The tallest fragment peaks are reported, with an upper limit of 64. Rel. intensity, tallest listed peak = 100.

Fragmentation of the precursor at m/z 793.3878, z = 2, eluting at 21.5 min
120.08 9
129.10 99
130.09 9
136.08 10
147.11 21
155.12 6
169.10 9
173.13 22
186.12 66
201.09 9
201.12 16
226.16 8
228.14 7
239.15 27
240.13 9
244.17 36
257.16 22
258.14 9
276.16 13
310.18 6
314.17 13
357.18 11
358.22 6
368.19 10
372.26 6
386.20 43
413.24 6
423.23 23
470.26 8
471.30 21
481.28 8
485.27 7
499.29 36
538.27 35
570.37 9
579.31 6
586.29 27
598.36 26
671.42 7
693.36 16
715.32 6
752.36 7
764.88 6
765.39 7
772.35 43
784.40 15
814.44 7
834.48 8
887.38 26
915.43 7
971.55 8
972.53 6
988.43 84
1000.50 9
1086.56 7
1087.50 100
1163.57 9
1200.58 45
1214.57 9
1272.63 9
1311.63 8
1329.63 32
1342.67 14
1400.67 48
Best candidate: GKAEIVTDGEYFEK (prob. 0.90)
PTMs: none
Matched intensity: 78%
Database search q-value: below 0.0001
Matched peaks:
147.11: y1
276.16: y2
423.23: y3
586.29: y4
772.35: y6
887.38: y7
988.43: y8
1087.50: y9
1200.58: y10
1329.63: y11
1400.67: y12
764.88: y13++
186.12: b2
257.16: b3
386.20: b4
499.29: b5
598.36: b6
814.44: b8
1000.50: b10
1163.57: b11
129.10: y1-H2O
130.09: y1-NH3
258.14: y2-H2O
169.10: b2-NH3
239.15: b3-H2O
240.13: b3-NH3
368.19: b4-H2O
481.28: b5-H2O
471.30: a5
570.37: a6
173.13: VT-CO internal
201.09: AE internal
201.12: VT internal
314.17: AEI internal
413.24: AEIV internal
120.08: imm. F
136.08: imm. Y

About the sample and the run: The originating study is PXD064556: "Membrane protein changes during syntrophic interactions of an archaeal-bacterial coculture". Species listed for the study: Nitratidesulfovibrio vulgaris str. Hildenborough and Methanococcus maripaludis S2. Recorded for this sample: material: whole cells; medium: CCMA medium, anaerobic, 37 °C; time: stationary phase. The peptides result from digestion with trypsin. The mass spectrometer used was Orbitrap Exploris 480, with HCD as the fragmentation method.